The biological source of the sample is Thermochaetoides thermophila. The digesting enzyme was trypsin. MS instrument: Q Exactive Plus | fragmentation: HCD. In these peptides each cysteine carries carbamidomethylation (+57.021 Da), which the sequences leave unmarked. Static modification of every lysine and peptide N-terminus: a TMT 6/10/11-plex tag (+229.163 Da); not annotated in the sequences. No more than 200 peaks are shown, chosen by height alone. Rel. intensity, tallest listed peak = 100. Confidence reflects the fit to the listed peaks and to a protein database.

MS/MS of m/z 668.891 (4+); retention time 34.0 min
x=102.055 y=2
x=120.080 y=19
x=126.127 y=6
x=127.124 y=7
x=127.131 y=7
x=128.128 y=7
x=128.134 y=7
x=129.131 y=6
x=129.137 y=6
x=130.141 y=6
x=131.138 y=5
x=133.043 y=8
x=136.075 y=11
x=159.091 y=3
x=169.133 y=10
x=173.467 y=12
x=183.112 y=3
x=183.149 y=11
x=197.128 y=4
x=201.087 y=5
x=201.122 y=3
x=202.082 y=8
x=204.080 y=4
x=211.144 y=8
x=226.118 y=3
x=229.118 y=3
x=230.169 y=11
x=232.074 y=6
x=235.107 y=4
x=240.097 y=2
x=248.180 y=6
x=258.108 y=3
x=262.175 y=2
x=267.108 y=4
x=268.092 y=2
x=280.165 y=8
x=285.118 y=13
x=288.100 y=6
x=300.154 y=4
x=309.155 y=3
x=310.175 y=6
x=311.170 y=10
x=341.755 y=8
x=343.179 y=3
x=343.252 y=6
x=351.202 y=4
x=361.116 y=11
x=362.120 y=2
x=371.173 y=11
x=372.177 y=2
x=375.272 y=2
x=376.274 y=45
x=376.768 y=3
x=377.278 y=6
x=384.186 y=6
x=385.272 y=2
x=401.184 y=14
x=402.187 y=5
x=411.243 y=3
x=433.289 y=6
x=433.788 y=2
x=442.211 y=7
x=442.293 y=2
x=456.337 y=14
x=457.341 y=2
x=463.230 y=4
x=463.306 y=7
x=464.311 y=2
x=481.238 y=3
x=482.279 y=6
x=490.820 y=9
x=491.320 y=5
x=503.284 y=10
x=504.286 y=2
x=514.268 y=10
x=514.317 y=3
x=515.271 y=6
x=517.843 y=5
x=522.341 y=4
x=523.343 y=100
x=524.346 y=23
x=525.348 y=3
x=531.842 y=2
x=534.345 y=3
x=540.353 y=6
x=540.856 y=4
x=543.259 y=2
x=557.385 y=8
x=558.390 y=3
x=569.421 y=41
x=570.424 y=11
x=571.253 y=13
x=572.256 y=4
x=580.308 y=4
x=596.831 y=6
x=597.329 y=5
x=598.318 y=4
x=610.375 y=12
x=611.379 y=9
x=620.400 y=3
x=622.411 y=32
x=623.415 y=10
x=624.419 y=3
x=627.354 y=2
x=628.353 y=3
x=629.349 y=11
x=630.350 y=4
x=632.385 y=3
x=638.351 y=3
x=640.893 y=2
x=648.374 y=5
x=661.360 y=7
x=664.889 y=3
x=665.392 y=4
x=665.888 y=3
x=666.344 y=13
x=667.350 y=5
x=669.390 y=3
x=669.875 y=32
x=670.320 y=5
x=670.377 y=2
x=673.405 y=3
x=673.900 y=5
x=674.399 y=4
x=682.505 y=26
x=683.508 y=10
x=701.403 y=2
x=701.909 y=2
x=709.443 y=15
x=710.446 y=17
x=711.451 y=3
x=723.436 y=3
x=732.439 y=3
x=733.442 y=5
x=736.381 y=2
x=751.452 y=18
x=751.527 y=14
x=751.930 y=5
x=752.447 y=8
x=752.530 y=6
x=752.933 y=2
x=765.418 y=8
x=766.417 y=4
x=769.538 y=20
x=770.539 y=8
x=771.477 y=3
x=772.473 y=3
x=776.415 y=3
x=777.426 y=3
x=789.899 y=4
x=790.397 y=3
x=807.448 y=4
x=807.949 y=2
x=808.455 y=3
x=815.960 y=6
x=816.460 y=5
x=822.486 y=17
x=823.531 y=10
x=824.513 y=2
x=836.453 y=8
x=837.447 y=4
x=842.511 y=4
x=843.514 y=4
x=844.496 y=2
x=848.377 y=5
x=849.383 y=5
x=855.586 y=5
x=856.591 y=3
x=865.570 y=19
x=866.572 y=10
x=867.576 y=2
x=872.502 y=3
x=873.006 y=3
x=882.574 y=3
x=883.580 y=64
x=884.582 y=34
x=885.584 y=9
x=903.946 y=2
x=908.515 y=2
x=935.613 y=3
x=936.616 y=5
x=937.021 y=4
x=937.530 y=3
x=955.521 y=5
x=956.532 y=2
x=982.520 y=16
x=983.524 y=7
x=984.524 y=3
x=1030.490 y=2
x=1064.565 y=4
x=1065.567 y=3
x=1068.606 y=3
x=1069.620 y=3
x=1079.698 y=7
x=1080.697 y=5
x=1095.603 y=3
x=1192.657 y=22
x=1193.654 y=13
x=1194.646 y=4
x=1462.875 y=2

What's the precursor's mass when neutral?
A neutral mass of 2671.535 Da follows from (m/z − 1.00728) × 4.

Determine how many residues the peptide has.
Peptide length = 20 residues.

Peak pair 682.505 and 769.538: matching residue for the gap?
They sit 87.033 apart, and that matches serine (S) (residue mass 87.032).

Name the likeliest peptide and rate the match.
ILIISNPVNSTVPICAEVFK
Certainty: 0.99

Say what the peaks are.
  102.055 Imm-E
  120.080 Imm-F
  126.127 reporter
  127.124 reporter
  127.131 reporter
  128.128 reporter
  128.134 reporter
  129.131 reporter
  129.137 reporter
  130.141 reporter
  131.138 reporter
  133.043 Imm-C(cam)
  169.133 int. PV-CO
  183.112 int. IS-H2O
  183.149 int. PI-CO
  197.128 int. PV
  201.087 int. AE
  201.122 int. IS
  202.082 int. SN
  204.080 int. CA-CO
  211.144 int. PI
  229.118 int. EV
  230.169 intact tag
  232.074 int. CA
  262.175 y2++
  300.154 int. AEV
  311.170 int. NPV
  343.252 b1
  361.116 int. CAE
  362.120 int. CAE iso1
  371.173 int. PIC
  372.177 int. PIC iso1
  376.274 y1
  377.278 y1 iso1
  442.211 int. PICA
  456.337 b2
  457.341 b2 iso1
  523.343 y2
  524.346 y2 iso1
  525.348 y2 iso2
  569.421 b3
  570.424 b3 iso1
  571.253 int. PICAE
  572.256 int. PICAE iso1
  596.831 y8++
  597.329 y8++ iso1
  598.318 int. PVNSTV
  622.411 y3
  623.415 y3 iso1
  624.419 y3 iso2
  670.320 int. PICAEV
  682.505 b4
  683.508 b4 iso1
  733.442 y4-H2O
  751.452 y4
  751.527 b5-H2O
  752.530 b5-H2O iso1
  769.538 b5
  770.539 b5 iso1
  822.486 y5
  855.586 a6
  856.591 a6 iso1
  865.570 b6-H2O
  866.572 b6-H2O iso1
  867.576 b6-H2O iso2
  883.580 b6
  884.582 b6 iso1
  885.584 b6 iso2
  982.520 y6
  983.524 y6 iso1
  984.524 y6 iso2
  1079.698 b8
  1080.697 b8 iso1
  1095.603 y7
  1192.657 y8
  1193.654 y8 iso1
  1462.875 b12-H2O

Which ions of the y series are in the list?
y1, y2, y3, y4, y5, y6, y7 and y8.

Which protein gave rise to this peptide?
Malate dehydrogenase (CTHT_0032190, G0S4Z3, Chaetomium thermophilum), residues 133 to 152.

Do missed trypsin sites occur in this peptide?
Missed cleavages: none.